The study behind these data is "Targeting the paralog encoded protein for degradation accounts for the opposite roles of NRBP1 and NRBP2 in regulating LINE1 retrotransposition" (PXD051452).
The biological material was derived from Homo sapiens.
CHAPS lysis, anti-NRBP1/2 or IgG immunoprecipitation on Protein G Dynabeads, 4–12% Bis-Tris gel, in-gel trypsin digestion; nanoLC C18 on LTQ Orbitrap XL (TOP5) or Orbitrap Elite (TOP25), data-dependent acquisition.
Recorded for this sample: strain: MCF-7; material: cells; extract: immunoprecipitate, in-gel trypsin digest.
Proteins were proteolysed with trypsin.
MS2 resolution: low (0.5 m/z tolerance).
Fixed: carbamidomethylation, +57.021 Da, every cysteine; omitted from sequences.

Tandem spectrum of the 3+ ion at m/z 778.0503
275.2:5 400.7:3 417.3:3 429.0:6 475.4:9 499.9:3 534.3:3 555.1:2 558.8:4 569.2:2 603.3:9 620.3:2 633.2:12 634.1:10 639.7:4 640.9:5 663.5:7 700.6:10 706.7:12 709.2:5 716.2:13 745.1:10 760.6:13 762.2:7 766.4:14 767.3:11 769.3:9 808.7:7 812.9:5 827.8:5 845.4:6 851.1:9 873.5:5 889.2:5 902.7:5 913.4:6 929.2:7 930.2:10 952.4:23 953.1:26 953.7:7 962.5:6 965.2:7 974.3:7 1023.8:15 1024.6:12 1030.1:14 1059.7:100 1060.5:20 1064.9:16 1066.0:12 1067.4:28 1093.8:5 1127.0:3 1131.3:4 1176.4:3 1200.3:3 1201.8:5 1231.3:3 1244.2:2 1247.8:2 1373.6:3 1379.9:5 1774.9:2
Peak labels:
ion	m/z
y3	275.2
y5	475.4
y6	603.3
y7	716.2
y8	845.4
y9	974.3
y11²⁺	633.2
y16²⁺	952.4
y17²⁺	1023.8
y18²⁺	1059.7
y18³⁺	706.7
y19²⁺	1131.3
b4	429.0
b9	1067.4
b13²⁺	808.7
b18²⁺	1064.9
b19²⁺	1093.8
Candidate: AE(me)AE(me)SM(ox)YQIKYEELQSLAGK
How sure: strong, 90%
Lower-ranked matches: none found
Mods: methylation on E2, methylation on E4 and oxidation on M6
Elemental formula: C102H162N24O36S
Precursor mass error: -0.6 ppm
Backbone bonds with an ion: 13 of 19
Source protein: Keratin, type II cytoskeletal 8 (KRT8, P05787)
Measured neutral mass: 2331.129 Da
Order not fixed by the main ion series: S5-I9, K10-Y11, S16-L17